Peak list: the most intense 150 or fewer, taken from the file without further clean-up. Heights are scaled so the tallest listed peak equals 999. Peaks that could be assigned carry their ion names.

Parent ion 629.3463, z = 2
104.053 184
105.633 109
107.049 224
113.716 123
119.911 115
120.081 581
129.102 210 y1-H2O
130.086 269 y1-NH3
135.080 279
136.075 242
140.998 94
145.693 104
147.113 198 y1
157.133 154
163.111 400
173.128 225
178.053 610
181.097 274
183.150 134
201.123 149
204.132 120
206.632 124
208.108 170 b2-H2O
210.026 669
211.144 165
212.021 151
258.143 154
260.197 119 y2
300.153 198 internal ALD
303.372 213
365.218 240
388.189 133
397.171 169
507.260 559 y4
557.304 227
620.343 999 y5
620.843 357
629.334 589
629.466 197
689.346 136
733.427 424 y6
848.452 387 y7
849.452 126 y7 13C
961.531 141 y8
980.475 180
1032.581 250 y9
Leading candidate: QPALDLISC(cam)IK (secure, 99%)
Calculated monoisotopic mass: 1256.6799 Da | Explained intensity: 34% | Bond coverage: 8 of 10 | Measured neutral mass: 1256.678 Da | Order taken from the database: Q1-P2, S8-C9

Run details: Proteins were proteolysed with trypsin. MS2 spectra: HCD, acquired on Q Exactive.